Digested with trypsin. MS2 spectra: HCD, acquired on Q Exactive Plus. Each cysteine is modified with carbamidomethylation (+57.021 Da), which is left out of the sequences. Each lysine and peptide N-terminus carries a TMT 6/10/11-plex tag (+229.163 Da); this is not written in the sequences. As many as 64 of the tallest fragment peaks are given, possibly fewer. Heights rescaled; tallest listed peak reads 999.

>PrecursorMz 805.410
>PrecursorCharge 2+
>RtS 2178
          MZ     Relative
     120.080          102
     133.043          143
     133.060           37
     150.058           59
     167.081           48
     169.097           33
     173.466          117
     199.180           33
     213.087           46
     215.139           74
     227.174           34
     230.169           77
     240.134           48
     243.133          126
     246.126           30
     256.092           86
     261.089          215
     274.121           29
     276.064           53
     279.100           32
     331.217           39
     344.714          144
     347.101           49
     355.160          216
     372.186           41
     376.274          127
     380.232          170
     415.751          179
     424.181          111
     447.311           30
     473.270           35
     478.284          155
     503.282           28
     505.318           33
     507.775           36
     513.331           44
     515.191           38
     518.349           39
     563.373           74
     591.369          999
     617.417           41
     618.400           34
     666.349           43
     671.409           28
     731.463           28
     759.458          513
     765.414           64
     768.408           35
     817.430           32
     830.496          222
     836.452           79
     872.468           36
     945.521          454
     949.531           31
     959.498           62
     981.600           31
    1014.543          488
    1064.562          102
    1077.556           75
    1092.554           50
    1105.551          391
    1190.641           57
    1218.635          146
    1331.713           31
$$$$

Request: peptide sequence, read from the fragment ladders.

At charge 2+, a precursor m/z of 805.410 gives a neutral mass of 1608.805 Da.

Starting from a proton (1.007), the b series reads from the N-terminus:
b1 331.217: +330.210 = T with the terminal +229.16
b2 478.284: +147.067 = F
b3 591.369: +113.085 = L/I
b5 759.458: +168.089 = a gap that could be A + P
b6 830.496: +71.038 = A
b7 945.521: +115.025 = D
b8 1105.551: +160.030 = C(+57.02)
b9 1218.635: +113.084 = L/I
b10 1331.713: +113.078 = L/I
Subtracting water and the last b ion from MH+: 260.09 = a gap that could be E + M

Sequence with mass gaps: TFL[168.089]ADCLL[260.09]. Read L as L or I.

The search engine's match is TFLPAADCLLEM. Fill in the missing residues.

168.089 Da is PA, whose residues add up to 168.090.
260.09 Da is EM, whose residues add up to 260.083.
Peptide mass: 1608.809 Da (calculated).

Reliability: 0.99
Peak assignments: 591.369 -> b3; 759.458 -> b5; 945.521 -> b7; 1105.551 -> b8; 830.496 -> b6; 355.160 -> PAAD internal; 261.089 -> y2-H2O; 478.284 -> b2; 1218.635 -> b9; 133.043 -> immonium C(cam); 243.133 -> LE internal; 120.080 -> immonium F; 230.169 -> tag ion; 1077.556 -> a8; 563.373 -> a3; 215.139 -> LE-CO internal; 150.058 -> y1; 1190.641 -> a9; 276.064 -> DC internal; 347.101 -> ADC internal; 240.134 -> PAA internal; 331.217 -> b1; 515.191 -> PAADC internal; 227.174 -> LL internal; 199.180 -> LL-CO internal; 169.097 -> PA internal; 279.100 -> y2; 1331.713 -> b10; 246.126 -> CL-CO internal; 274.121 -> CL internal; 731.463 -> a5